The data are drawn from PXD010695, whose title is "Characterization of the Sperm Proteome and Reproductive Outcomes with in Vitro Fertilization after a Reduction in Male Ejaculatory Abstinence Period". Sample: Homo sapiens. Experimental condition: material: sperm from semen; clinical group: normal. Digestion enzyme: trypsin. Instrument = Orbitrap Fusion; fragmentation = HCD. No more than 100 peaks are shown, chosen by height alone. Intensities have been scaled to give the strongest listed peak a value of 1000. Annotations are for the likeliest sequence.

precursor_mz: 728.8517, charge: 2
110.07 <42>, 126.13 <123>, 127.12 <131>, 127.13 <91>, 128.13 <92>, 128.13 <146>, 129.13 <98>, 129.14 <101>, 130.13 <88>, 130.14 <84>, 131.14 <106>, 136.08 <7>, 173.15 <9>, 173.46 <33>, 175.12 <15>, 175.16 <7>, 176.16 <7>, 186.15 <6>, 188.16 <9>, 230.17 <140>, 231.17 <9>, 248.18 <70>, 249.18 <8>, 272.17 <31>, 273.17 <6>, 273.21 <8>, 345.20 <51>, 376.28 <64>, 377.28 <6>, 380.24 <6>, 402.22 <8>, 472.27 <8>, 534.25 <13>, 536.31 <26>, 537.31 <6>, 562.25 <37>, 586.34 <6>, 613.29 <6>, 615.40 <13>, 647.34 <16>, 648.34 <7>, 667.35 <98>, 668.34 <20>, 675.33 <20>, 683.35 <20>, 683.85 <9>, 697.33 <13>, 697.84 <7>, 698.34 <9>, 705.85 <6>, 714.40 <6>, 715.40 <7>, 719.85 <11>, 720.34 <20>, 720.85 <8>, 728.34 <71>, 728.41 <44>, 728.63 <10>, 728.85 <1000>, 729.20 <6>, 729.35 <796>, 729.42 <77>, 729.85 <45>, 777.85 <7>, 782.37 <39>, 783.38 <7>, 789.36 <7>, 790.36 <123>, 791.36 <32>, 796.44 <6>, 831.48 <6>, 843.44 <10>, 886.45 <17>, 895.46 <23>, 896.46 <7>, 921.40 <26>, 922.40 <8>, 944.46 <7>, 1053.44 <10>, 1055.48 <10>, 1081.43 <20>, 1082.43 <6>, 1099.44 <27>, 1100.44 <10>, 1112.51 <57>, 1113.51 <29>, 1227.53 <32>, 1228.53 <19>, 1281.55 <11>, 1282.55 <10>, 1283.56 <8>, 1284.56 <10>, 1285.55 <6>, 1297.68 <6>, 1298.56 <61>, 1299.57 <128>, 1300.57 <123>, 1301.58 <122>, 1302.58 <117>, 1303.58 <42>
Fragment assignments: y1 at 376.28, y2 at 536.31, y3 at 667.35, y4 at 782.37, y5 at 895.46, y6 at 1055.48, y7 at 1112.51, b1 at 345.20, b2 at 402.22, b3 at 562.25, b4 at 675.33, b5 at 790.36, b6 at 921.40, b7 at 1081.43, a3 at 534.25, a4 at 647.34, a7 at 1053.44, precursor-H2O(2+) at 719.85, precursor-NH3(2+) at 720.34, precursor(2+) at 728.85, whole tag at 230.17, reporter ion at 126.13, reporter ion at 127.12, reporter ion at 127.13, reporter ion at 128.13, reporter ion at 128.13, reporter ion at 129.13, reporter ion at 129.14, reporter ion at 130.13, reporter ion at 130.14, reporter ion at 131.14, whole tag isotope at 231.17, y1 isotope at 377.28, y2 isotope at 537.31, a4 isotope at 648.34, y3 isotope at 668.34, precursor-NH3(2+) isotope at 720.85, precursor(2+) isotope at 729.35, precursor(2+) 2nd isotope at 729.85, y4 isotope at 783.38, b5 isotope at 791.36, y5 isotope at 896.46, b6 isotope at 922.40, b7 isotope at 1082.43, y7 isotope at 1113.51
Best match: [+229.1629]-DGC[+57.0215]IDMC[+57.0215]K[+229.1629]
Chance of being right: 0.99
Molecular formula: C53[13C]8H103N13[15N]2O19S3
Theoretical neutral mass: 1455.6926 Da
Error: -2.6 ppm
Explained intensity: 74%
Bond coverage: 7 of 7
Organism: Homo sapiens
Observed mass: 1455.689 Da